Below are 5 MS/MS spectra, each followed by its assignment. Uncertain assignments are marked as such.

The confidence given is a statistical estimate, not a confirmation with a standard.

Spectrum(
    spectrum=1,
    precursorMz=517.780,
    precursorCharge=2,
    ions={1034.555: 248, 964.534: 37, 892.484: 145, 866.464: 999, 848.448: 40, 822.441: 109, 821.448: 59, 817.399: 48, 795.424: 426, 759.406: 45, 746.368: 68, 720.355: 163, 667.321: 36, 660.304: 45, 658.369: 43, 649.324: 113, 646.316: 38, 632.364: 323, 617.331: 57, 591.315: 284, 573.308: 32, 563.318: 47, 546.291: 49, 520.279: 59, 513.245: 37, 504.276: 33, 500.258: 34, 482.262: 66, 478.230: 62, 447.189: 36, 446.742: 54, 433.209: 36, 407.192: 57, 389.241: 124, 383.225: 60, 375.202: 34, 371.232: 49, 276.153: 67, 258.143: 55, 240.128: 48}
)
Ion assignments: none made
Hits: no confident match

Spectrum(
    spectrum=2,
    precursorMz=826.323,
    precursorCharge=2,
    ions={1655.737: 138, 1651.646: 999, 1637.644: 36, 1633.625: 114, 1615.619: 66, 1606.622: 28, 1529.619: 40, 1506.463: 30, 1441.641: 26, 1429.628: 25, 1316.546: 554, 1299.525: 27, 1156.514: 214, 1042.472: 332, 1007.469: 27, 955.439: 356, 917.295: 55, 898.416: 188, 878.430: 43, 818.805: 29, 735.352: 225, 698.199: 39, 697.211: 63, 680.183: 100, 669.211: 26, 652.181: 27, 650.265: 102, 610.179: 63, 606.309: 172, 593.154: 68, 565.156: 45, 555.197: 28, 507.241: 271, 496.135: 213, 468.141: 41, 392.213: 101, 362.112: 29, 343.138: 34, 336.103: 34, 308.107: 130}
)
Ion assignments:
  1651.646 p
  1316.546 y12
  955.439 y9
  1042.472 y10
  507.241 y5
  735.352 y7
  1156.514 y11
  496.135 b3
  898.416 y8
  606.309 y6
  308.107 a2
  650.265 y12-17^2
  392.213 y4
  680.183 b5-17
  593.154 b4-17
  610.179 b4
  697.211 b5
  917.295 b7
  468.141 a3
  336.103 b2
  362.112 internal C[Carbamidomethyl]NS
  1299.525 y12-17
  669.211 a5
  1429.628 y13
Hits:
#1 C[Cysteinyl]IC[Carbamidomethyl]NSGYEVDSTGK | probable

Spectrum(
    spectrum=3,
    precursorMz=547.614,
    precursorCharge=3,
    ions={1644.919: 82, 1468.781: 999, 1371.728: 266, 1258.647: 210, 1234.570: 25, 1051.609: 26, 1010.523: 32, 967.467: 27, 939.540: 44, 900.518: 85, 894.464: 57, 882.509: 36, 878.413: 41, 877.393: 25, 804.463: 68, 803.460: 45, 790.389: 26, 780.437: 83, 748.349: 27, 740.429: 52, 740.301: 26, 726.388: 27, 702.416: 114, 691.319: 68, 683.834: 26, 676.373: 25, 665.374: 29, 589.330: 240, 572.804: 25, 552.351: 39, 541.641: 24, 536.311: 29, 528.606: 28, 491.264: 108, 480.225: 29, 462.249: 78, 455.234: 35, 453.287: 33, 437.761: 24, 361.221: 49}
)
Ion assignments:
  1468.781 y13
  1371.728 y12
  1258.647 y11
  462.249 internal PIGGH
  894.464 y7
  528.606 y14^3
  726.388 y13-17^2
  572.804 y9^2
Hits:
#1 GDPIGGHIN[Deamidated]NYLLEK | unlikely
#2 GDPIGGHINN[Deamidated]YLLEK | unlikely
Positional isomers that this scan does not fully resolve.

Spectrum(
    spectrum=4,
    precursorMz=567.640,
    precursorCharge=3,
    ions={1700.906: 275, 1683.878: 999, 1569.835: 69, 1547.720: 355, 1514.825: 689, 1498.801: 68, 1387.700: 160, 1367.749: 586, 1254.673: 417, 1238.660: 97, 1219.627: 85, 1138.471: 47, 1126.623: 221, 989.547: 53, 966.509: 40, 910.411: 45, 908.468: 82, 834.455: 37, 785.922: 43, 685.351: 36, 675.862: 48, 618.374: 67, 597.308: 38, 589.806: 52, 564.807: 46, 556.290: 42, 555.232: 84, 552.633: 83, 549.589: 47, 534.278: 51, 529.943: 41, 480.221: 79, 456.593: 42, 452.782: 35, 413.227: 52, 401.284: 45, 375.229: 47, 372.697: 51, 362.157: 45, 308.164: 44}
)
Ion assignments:
  1514.825 y12
  1367.749 y11
  1254.673 y10
  1700.906 p
  1126.623 y9
  989.547 y8
  675.862 y11-17^2
  597.308 b9^2
Hits:
#1 WFLQHRPQ[Deamidated]VGYIR | likely

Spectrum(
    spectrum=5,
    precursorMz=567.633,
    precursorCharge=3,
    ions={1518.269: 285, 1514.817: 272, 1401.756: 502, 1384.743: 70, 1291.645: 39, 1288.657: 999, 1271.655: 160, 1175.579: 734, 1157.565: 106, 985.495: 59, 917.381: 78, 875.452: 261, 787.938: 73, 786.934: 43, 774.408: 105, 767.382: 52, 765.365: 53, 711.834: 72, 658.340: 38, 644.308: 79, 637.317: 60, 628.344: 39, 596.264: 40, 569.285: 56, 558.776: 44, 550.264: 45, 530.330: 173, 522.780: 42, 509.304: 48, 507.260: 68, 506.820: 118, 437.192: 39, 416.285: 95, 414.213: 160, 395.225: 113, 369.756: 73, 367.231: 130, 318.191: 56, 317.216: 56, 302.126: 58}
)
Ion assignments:
  1288.657 y11
  1175.579 y10
  1401.756 y12
  1514.817 y13
  875.452 y8
  530.330 y5
  414.213 internal LYH
  395.225 b4-18
  1157.565 y10-18
  774.408 y7
  416.285 y4
  317.216 y3
Hits:
#1 EGLLLYHTEN[Deamidated]NVGLK | probable

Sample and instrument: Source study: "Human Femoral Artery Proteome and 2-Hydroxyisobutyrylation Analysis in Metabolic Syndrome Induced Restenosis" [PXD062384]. Biological source: Homo sapiens. Proteins were cut into peptides with trypsin. Spectra were acquired on timsTOF Pro. The peak lists were processed by MaxQuant, which moves fragments of known charge to their 1+ m/z.